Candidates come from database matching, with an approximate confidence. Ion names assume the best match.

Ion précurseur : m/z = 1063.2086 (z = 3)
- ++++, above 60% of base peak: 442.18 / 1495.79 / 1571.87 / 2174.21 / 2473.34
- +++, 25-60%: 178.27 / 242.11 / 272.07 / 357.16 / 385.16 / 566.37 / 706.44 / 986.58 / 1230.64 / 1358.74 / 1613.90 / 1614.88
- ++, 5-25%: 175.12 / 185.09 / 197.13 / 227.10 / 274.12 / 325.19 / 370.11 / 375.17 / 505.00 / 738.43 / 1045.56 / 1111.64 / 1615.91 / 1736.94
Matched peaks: y1 175.12 | y8 986.58 | y10 1230.64 | y11 1358.74 | y12 1495.79 | y14 1736.94 | y18 2174.21 | y21 2473.34 | b2 272.07 | b3 385.16 | b4 442.18 | a3 357.16 | internal-PS 185.09 | internal-VP 197.13 | internal-PVQ 325.19
Possible peptides:
1. C(cam)Q(-nh3)IGSSVPSDPVQLQIHKEDWLLLQASR, probability 40%
2. another sequence or form, probability 60%
Observed mass: 3186.604 Da

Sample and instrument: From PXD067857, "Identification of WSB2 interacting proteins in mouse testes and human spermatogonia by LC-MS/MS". The study covers Homo sapiens and Mus musculus. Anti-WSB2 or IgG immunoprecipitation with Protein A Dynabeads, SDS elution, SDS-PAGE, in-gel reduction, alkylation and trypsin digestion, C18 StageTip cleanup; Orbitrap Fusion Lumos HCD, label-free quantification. The sample: material: testis lysate; treatment: control IgG pull-down. Proteolysis: trypsin. Tandem mass spectra were obtained on Orbitrap Fusion Lumos. Charge deconvolution was applied to those fragments whose charge was readable.